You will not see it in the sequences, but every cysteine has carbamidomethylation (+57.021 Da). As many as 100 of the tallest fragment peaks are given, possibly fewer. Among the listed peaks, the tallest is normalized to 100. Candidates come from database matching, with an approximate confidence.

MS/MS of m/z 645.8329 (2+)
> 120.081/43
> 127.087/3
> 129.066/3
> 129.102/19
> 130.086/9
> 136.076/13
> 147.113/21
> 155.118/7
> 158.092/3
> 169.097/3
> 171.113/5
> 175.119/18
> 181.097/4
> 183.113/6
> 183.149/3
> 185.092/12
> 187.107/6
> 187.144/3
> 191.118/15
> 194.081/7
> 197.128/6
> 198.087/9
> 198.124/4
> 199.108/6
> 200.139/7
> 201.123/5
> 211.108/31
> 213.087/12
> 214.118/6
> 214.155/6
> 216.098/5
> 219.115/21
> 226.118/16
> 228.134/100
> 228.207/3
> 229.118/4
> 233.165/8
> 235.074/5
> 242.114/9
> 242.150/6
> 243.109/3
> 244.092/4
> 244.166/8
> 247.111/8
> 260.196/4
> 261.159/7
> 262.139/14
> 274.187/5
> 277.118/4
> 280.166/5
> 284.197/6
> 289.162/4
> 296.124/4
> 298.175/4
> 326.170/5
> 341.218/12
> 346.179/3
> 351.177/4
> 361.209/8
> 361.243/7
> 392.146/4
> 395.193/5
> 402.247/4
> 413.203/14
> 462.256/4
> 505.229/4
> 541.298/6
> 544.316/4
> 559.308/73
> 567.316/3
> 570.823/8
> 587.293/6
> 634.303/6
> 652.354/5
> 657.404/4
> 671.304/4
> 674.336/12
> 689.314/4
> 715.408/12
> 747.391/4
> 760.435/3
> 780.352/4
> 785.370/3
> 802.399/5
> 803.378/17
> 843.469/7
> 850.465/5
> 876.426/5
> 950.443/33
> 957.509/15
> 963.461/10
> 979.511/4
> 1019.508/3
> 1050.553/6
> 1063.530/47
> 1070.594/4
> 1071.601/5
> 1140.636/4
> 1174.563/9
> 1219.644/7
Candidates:
1. VQLFEDPTVDK	high, 99%
Modifications: none
Elemental formula: C58H91N13O20
Precursor mass error: +0.7 ppm
Backbone bonds with an ion: 9 of 10
Protein: CDK-activating kinase assembly factor MAT1 (MNAT1, P51948)
Residues: 60-70
Organism: Homo sapiens
Precursor neutral mass: 1289.651 Da
Order not fixed by the main ion series: V1-Q2
Explained peaks:
m/z 120.081: F immonium
m/z 129.102: y1-18
m/z 130.086: y1-17
m/z 147.113: y1
m/z 171.113: int(PT-28)
m/z 181.097: int(PT-18)
m/z 183.113: int(TV-18)
m/z 185.092: int(DP-28)
m/z 199.108: int(PT)
m/z 200.139: a2
m/z 201.123: int(TV)
m/z 211.108: b2-17
m/z 213.087: int(DP)
m/z 214.155: int(QL-28)
m/z 228.134: b2
m/z 233.165: int(LF-28)
m/z 242.150: int(QL)
m/z 261.159: int(LF)
m/z 262.139: y2
m/z 277.118: int(FE)
m/z 280.166: int(PTV-18)
m/z 298.175: int(PTV)
m/z 341.218: b3
m/z 361.209: y3
m/z 392.146: int(FED)
m/z 413.203: int(DPTV)
m/z 462.256: y4
m/z 505.229: int(LFED)
m/z 541.298: y5-18
m/z 559.308: y5
m/z 587.293: y10-18^2
m/z 674.336: y6
m/z 785.370: y7-18
m/z 803.378: y7
m/z 950.443: y8
m/z 1063.530: y9
m/z 1174.563: y10-17
Probable co-eluting peptide: AFLNQAQIEVR, charge 2, m/z 644.85; its peaks: y1 175.119, b2 219.115, y2 274.187, y6 715.408, y7 843.469, y8 957.509, y9 1070.594

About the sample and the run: Derived from Homo sapiens. Sample details: strain: MOLM-14; material: cells; genotype: NRAS G12C; extract: multiplexed kinase inhibitor bead enrichment. The peptides come from proteins digested with trypsin. Which instrument and fragmentation? Q Exactive HF and HCD.